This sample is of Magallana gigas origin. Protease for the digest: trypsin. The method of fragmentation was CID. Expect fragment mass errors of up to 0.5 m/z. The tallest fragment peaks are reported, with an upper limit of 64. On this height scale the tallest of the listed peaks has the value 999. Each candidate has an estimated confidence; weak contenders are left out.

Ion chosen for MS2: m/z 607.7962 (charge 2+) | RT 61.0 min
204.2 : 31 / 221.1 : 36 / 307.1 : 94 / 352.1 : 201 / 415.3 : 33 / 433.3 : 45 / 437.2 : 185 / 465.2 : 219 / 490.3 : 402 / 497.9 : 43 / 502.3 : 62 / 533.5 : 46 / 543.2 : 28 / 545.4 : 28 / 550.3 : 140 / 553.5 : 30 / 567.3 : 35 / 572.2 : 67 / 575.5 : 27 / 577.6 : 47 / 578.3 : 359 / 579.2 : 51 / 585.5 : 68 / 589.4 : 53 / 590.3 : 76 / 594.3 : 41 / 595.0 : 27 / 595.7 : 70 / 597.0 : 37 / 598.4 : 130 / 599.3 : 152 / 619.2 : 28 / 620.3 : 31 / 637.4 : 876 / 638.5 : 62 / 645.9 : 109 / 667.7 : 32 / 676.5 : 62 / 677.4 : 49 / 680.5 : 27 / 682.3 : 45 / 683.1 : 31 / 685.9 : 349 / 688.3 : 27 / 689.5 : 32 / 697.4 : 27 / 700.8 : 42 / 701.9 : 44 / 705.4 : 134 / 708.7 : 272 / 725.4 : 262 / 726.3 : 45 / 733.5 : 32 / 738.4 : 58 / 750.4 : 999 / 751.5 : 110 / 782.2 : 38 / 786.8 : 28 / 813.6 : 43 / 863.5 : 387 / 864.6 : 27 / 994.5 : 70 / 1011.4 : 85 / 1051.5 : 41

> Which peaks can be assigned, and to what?
204.2 -> y2 | 433.3 -> y4 | 490.3 -> y5 | 637.4 -> y6 | 750.4 -> y7 | 863.5 -> y8 | 221.1 -> b2 | 352.1 -> b3 | 465.2 -> b4 | 578.3 -> b5 | 725.4 -> b6 | 1011.4 -> b9 | 619.2 -> y6-18 | 620.3 -> y6-17 | 437.2 -> a4 | 550.3 -> a5 | 697.4 -> a6 | 579.2 -> b5 isotope | 638.5 -> y6 isotope | 726.3 -> b6 isotope | 751.5 -> y7 isotope | 864.6 -> y8 isotope

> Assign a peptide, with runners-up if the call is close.
YGMIIFGNDGK [99%]

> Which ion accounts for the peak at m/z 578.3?
The peak at m/z 578.3 is b5: the first 5 residues (YGMII), charge 1+.